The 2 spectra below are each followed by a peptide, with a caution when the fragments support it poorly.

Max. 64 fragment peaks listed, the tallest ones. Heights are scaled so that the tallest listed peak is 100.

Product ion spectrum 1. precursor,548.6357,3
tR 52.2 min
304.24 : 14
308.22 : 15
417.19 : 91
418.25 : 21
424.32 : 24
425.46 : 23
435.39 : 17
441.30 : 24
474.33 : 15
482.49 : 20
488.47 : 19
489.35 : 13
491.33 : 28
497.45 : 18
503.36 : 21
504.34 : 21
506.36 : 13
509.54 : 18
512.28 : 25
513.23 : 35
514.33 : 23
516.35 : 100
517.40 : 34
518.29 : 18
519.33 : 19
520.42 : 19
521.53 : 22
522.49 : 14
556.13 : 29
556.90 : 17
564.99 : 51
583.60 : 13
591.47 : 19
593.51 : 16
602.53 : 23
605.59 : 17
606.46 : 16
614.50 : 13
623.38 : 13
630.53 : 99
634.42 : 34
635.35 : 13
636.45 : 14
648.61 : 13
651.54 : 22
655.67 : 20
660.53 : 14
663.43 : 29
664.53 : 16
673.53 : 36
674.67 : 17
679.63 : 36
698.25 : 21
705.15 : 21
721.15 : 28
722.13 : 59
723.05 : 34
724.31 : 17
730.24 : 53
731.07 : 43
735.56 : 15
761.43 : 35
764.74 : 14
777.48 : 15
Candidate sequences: {"[Carbamidomethyl]-QRVPITDNFVIER": "80%"}
Marked peaks: y(2) = 304.24; y(3) = 417.19; y(3) 13C = 418.25; b(3) = 441.30; b(8)^2 = 491.33; y(8)^2 = 497.45; y(4) = 516.35; y(4) 13C = 517.40; b(9)^2 = 564.99; y(10)^2 = 602.53; b(10)^2 = 614.50; b(5) = 651.54; y(5) = 663.43; y(5) 13C = 664.53; y(12)^2 = 730.24; b(12)^2 = 735.56; y(6) = 777.48

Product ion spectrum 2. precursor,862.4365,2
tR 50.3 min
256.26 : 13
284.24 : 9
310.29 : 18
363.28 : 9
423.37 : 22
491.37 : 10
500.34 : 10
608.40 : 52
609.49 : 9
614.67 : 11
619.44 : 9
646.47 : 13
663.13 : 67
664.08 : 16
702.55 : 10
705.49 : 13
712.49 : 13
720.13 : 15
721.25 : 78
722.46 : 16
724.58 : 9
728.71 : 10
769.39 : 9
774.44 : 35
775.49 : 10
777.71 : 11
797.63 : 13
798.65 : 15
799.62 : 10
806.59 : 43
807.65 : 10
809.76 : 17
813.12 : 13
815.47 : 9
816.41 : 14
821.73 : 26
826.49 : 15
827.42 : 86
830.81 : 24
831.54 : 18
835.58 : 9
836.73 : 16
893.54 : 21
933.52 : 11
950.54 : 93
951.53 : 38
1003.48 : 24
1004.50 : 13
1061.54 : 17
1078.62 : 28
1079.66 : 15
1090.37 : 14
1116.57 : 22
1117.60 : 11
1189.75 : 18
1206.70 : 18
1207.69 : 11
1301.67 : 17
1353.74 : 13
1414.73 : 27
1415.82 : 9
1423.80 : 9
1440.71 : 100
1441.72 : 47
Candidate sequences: {"[Carbamidomethyl]-IISM[Oxidation]QQGGDLGQIYK": "80%"}
Marked peaks: a(2) = 256.26; b(2) = 284.24; y(2) = 310.29; y(3) = 423.37; b(4)-18 = 500.34; y(5) = 608.40; y(5) 13C = 609.49; b(5) = 646.47; y(13)^2 = 721.25; b(6) = 774.44; b(6) 13C = 775.49; y(14)^2 = 777.71; b(7) = 831.54; y(8) = 893.54; y(9)-17 = 933.52; y(9) = 950.54; y(9) 13C = 951.53; b(9) = 1003.48; b(9) 13C = 1004.50; y(10)-17 = 1061.54; y(10) = 1078.62; y(10) 13C = 1079.66; b(10) = 1116.57; b(10) 13C = 1117.60; y(11) = 1206.70; y(11) 13C = 1207.69; b(12) = 1301.67; y(12) = 1353.74; b(13) = 1414.73; b(13) 13C = 1415.82; y(13) = 1440.71; y(13) 13C = 1441.72

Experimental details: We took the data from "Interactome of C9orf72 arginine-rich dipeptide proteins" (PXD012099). The origin of the sample is Drosophila melanogaster. The study identifies in vivo interaction partners of the toxic C9orf72 arginine-rich dipeptide repeat proteins (polyGR, polyPR) in adult Drosophila neurons. Tagged dipeptide proteins were expressed in adult neurons and purified by tandem affinity purification for LC-MS/MS, with polyGA as negative control and three independent replicates. Recorded for this sample: material: brain (adult neurons); genotype: elavGS-driven polyPR (90-100 repeats) with GSTAP tag; treatment: bait: polyPR; extract: tandem affinity purification (GSTAP). Proteolysis: trypsin. Measured on LTQ Orbitrap Velos (CID). Fragment masses are of low resolution, good to about 0.5 m/z.